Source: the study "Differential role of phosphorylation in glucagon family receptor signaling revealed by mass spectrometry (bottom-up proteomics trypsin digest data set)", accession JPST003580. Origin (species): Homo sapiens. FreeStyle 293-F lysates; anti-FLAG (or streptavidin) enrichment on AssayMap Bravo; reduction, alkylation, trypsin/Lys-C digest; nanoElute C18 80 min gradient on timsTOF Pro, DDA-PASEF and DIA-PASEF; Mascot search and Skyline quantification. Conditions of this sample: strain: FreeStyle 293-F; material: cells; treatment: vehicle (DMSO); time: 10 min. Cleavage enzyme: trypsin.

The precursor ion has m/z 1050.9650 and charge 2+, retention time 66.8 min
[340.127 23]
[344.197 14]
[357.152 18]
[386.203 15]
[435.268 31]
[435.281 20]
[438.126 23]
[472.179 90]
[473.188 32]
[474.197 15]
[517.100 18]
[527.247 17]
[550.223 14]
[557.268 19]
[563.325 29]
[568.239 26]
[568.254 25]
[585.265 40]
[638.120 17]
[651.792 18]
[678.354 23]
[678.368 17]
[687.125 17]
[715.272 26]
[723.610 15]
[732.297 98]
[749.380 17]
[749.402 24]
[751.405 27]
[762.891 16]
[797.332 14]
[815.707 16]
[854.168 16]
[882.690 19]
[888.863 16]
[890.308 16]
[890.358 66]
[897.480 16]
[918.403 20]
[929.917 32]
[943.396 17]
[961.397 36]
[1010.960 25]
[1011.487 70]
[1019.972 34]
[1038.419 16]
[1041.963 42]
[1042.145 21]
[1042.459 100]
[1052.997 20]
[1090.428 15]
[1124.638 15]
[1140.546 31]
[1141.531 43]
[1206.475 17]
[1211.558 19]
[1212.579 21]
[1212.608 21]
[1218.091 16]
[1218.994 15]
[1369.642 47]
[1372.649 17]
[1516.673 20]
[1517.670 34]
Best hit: (cam)-GQNDLM(ox)GTAEDFADQFLR
Posterior probability: 75%
Measured neutral mass: 2099.915 Da
Fragment ions:
- b3-NH3, 340.13
- b3, 357.15
- y3, 435.27
- b4, 472.18
- a5, 557.27
- y4, 563.33
- b5-NH3, 568.24
- b5, 585.27
- y5, 678.35
- b6-NH3, 715.27
- b6, 732.30
- y6, 749.40
- b8, 890.36
- y16++, 929.92
- b9-H2O, 943.40
- b9, 961.40
- y8, 1011.49
- p-H2O++, 1041.96
- p-NH3++, 1042.46
- b10, 1090.43
- y9, 1140.55
- y10, 1211.56
- y12, 1369.64
- y13, 1516.67
- y13 isotope, 1517.67